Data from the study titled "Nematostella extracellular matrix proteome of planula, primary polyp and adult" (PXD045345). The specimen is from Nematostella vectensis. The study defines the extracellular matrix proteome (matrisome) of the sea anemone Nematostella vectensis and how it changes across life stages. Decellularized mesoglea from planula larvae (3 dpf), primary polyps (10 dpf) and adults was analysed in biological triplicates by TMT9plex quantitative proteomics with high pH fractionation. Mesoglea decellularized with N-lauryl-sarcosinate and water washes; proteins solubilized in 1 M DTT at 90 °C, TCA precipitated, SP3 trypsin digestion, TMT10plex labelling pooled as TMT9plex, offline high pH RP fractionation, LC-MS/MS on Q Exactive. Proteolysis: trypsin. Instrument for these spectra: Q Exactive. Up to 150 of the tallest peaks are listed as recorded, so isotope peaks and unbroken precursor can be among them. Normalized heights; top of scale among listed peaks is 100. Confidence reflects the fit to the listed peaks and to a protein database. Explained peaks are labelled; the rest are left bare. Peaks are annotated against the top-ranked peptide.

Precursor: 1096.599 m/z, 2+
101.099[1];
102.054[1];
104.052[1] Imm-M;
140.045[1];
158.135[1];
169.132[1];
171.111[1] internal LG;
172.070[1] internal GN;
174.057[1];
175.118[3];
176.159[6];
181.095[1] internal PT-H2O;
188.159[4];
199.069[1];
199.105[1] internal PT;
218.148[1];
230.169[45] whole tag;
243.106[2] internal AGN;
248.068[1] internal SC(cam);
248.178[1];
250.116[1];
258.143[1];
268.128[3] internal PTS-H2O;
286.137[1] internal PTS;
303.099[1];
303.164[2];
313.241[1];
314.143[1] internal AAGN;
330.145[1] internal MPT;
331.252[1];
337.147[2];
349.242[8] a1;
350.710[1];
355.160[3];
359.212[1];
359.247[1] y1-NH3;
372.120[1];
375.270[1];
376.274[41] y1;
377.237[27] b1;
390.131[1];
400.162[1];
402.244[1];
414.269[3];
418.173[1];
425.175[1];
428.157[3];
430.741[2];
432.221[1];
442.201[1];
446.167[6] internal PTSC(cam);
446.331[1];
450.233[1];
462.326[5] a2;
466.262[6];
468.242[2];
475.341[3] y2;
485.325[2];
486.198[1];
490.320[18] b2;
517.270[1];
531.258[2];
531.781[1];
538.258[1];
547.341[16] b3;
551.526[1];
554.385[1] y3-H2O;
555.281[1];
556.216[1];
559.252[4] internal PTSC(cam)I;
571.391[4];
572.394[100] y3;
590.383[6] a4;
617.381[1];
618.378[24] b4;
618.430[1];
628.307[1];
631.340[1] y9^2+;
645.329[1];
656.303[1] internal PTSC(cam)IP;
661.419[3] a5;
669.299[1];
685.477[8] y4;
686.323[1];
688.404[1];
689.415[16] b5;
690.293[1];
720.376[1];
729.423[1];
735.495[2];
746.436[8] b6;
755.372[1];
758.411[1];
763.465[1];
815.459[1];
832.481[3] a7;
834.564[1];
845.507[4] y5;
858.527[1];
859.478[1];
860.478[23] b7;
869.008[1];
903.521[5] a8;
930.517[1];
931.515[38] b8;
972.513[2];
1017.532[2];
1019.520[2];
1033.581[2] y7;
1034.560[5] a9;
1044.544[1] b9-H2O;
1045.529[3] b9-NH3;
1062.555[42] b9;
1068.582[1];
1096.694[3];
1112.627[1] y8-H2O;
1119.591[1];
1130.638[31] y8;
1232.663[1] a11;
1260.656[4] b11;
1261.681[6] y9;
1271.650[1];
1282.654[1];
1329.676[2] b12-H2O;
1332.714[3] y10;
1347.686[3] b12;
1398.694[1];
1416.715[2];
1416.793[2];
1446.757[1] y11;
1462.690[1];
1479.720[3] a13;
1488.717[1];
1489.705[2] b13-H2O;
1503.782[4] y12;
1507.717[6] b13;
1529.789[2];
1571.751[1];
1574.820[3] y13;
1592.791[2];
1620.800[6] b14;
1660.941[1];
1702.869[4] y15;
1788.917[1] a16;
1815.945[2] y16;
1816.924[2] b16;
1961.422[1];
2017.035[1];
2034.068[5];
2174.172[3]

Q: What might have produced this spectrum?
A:
1. (tmt)-FLGAAGNAMPTSC(cam)IPVK(tmt) - very strong

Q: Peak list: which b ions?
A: b1, b2, b3, b4, b5, b6, b7, b8, b9, b11, b12, b13, b14 and b16.